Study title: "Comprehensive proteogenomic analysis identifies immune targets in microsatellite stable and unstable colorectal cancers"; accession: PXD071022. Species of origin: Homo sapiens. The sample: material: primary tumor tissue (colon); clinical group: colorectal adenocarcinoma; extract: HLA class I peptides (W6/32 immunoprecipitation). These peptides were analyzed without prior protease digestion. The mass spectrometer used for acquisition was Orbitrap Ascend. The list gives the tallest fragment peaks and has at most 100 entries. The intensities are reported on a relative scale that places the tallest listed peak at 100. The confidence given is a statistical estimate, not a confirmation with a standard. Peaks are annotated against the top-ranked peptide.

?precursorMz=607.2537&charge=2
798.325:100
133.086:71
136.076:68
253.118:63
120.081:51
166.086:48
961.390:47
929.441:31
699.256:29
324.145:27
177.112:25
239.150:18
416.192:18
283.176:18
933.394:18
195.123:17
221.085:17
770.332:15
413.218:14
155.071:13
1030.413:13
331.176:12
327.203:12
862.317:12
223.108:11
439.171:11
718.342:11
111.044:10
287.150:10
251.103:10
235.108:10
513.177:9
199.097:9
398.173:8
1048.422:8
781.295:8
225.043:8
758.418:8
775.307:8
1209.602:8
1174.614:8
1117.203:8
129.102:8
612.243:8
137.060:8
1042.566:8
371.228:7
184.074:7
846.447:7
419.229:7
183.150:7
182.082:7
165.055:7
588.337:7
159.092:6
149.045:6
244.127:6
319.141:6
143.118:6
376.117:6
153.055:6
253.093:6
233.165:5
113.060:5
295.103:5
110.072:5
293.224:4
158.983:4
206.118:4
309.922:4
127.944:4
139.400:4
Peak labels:
* 166.086 = y_1
* 253.118 = y_2
* 324.145 = b_2
* 439.171 = b_3
* 699.256 = b_5
* 798.325 = b_6
* 961.390 = b_7
* 1048.422 = b_8
* 235.108 = y_2-H2O
* 398.173 = y_3-H2O
* 1030.413 = b_8-H2O
* 770.332 = a_6
* 933.394 = a_7
* 223.108 = internal YS-CO
* 251.103 = internal YS
* 253.093 = internal HD
* 376.117 = internal DME
* 513.177 = internal HDME
* 110.072 = imm. H
* 120.081 = imm. F
* 136.076 = imm. Y
* 159.092 = imm. W
ID: WHDMEVYSF
How sure: 99%
Mods: none
Chemical formula: C57H72N12O16S
Intensity explained: 52%
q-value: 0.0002
From protein: Oxidative stress-responsive serine-rich protein 1 (OSER1, Q9NX31)
Position in protein: 209-217